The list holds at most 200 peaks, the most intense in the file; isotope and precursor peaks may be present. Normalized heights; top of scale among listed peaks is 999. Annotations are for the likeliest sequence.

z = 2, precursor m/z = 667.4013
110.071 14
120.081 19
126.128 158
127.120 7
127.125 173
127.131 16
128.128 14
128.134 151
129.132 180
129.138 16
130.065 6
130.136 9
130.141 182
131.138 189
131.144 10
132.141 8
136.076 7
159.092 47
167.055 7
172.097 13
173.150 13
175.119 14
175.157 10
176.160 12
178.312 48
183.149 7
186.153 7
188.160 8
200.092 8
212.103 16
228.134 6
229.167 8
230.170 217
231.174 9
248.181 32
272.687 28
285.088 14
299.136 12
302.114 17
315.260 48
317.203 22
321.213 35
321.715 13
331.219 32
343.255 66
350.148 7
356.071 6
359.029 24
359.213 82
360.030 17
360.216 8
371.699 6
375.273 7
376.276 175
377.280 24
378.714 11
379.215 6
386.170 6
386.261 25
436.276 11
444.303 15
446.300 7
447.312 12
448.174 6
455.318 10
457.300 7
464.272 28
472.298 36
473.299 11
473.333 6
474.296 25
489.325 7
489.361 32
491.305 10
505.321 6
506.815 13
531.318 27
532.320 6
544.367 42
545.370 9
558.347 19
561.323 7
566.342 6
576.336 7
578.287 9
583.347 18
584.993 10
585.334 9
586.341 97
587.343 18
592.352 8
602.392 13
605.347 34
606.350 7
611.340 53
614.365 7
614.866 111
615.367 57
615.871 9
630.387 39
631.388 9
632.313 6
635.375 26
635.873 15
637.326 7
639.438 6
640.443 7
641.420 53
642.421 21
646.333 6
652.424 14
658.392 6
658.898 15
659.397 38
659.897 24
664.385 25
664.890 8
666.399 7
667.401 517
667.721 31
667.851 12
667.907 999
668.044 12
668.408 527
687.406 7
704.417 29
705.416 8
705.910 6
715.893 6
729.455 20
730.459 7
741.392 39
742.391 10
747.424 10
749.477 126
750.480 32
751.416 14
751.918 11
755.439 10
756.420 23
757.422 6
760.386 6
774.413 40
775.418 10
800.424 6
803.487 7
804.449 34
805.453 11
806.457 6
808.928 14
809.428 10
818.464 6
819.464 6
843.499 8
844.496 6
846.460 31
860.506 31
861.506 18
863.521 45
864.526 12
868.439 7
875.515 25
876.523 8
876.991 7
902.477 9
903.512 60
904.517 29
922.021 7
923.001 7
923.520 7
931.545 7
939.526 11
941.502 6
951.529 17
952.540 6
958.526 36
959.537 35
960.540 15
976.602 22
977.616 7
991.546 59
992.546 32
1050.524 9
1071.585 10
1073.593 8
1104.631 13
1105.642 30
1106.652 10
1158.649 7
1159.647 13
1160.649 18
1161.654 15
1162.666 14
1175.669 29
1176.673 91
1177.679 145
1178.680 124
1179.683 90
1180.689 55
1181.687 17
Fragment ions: {"376.276": "y(1)", "491.305": "y(2)", "605.347": "y(3)", "704.417": "y(4)", "803.487": "y(5)", "860.506": "y(6)", "991.546": "y(7)", "343.255": "b(1)", "474.296": "b(2)", "531.318": "b(3)", "630.387": "b(4)", "729.455": "b(5)", "843.499": "b(6)", "958.526": "b(7)", "941.502": "b(7)-NH3", "315.260": "a(1)", "446.300": "a(2)", "602.392": "a(4)", "658.392": "p-H2O++", "667.401": "p++", "230.170": "tag ion", "126.128": "reporter", "127.120": "reporter", "127.125": "reporter", "127.131": "reporter", "128.128": "reporter", "128.134": "reporter", "129.132": "reporter", "129.138": "reporter", "130.136": "reporter", "130.141": "reporter", "131.138": "reporter", "131.144": "reporter", "132.141": "reporter 13C", "231.174": "tag ion 13C", "377.280": "y(1) 13C", "532.320": "b(3) 13C", "606.350": "y(3) 13C", "631.388": "b(4) 13C", "705.416": "y(4) 13C", "730.459": "b(5) 13C", "844.496": "b(6) 13C", "861.506": "y(6) 13C", "959.537": "b(7) 13C", "960.540": "b(7) 13C2", "992.546": "y(7) 13C"}
Likeliest peptide: [+229.1629]-IMGVVNDK[+229.1629]
Estimated confidence: 0.99
Modifications: a TMT 6/10/11-plex tag on the N-terminus and a TMT 6/10/11-plex tag on K8 | Chemical formula: C53[13C]8H106N12[15N]2O16S | Calculated mass: 1332.7841 Da | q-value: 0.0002 | Order not fixed by the main ion series: none

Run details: Sample: Arabidopsis thaliana. The sample: strain: Col-4; material: seedlings; genotype: wild type; medium: half-strength Murashige and Skoog, 1% sucrose, agar; fraction: 5. Proteins were digested with trypsin. Setup: Orbitrap Fusion Lumos, HCD.